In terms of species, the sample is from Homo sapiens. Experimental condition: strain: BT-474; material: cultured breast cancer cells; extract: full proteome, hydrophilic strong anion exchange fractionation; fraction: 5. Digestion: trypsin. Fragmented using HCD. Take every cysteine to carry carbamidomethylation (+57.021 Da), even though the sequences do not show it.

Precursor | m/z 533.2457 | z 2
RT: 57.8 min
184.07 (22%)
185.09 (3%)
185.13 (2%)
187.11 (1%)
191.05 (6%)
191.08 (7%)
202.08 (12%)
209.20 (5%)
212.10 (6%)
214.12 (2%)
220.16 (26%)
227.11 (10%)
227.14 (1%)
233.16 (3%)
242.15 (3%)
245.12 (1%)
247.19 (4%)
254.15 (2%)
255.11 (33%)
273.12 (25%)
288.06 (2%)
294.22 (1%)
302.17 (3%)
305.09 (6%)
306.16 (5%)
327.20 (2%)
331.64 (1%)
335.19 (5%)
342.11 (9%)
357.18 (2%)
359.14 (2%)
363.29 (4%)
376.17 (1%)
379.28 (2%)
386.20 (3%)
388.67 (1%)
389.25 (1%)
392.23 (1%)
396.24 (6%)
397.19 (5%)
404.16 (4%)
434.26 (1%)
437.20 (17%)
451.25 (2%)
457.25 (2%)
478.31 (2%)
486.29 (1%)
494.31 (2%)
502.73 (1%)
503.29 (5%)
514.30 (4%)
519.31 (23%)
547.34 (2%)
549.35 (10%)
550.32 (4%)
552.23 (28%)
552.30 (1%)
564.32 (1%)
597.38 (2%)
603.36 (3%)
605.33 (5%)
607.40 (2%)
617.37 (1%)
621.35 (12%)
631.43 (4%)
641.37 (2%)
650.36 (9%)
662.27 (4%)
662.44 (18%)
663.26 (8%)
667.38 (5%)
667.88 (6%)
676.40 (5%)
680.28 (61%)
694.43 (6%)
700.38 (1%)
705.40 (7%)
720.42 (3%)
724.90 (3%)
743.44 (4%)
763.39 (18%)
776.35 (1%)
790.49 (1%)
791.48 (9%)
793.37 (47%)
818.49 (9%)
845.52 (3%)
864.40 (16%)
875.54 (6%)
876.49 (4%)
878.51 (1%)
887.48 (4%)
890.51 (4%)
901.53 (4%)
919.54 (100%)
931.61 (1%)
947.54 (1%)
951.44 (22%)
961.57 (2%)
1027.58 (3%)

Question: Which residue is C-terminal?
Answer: R, that is, arginine.

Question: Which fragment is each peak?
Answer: 184.07 [b2-H2O], 185.13 [internal-AL], 202.08 [b2], 242.15 [internal-LQ], 245.12 [a3], 255.11 [b3-H2O], 273.12 [b3], 306.16 [y2], 331.64 [y5-H2O++], 357.18 [internal-LQD], 386.20 [b4], 388.67 [y6-NH3++], 397.19 [y6++], 437.20 [y3], 552.23 [y4], 662.27 [y5-H2O], 663.26 [y5-NH3], 680.28 [y5], 793.37 [y6], 864.40 [y7], 951.44 [y8]

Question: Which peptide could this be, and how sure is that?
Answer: [+43.0058]-ASALQDMMR (prob. 99%)

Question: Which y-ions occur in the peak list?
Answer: y2, y3, y4, y5, y6, y7 and y8.

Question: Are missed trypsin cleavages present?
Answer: The peptide contains none.

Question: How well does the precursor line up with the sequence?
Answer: The theoretical value, m/z 533.2444, yields a relative error of +2.4 ppm.